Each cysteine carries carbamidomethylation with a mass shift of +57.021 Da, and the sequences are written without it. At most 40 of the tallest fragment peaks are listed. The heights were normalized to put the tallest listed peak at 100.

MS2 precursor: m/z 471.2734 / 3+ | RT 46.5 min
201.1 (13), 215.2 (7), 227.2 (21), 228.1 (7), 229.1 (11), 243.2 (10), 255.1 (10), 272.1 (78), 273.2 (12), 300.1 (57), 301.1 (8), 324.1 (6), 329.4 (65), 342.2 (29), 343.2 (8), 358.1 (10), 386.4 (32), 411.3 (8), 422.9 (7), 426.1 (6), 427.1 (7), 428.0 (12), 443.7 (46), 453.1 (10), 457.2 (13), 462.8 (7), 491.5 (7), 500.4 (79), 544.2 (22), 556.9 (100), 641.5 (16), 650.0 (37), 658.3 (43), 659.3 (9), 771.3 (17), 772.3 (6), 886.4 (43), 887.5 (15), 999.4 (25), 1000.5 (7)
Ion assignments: y4 at 457.2; y4²⁺ at 229.1; y5 +S at 544.2; y6 +N at 658.3; y6²⁺ at 329.4; y7 +I at 771.3; y7²⁺ at 386.4; y8 +D at 886.4; y8²⁺ at 443.7; y9 +L at 999.4; y9²⁺ at 500.4; y10²⁺ +I at 556.9; y11²⁺ +W at 650.0; b2 +IW at 300.1; y2-NH3 at 215.2; a2 at 272.1; y6 M+1 at 659.3; y7 M+1 at 772.3; y8 M+1 at 887.5; y9 M+1 at 1000.5
Plausible peptides: {"IWILDINSKPGR": 0.99}
Elemental formula: C65H106N18O17 | Theoretical neutral mass: 1410.7983 Da | Precursor mass error: +0.0 ppm | Cleavages seen: 8 of 11 | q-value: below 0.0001 | Neutral mass: 1410.798 Da

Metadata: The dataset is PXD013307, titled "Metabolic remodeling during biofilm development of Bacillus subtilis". Organism: Bacillus subtilis subsp. subtilis NCIB 3610 = ATCC 6051 = DSM 10. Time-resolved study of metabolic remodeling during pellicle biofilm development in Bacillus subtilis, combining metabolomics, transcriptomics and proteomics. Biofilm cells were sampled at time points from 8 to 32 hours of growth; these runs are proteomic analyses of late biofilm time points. Sample conditions: strain: NCIB 3610; material: pellicle biofilm cells; time: 32 h. Protein cleavage by trypsin. Fragmentation was carried out by HCD. Expect fragment mass errors of up to 0.5 m/z.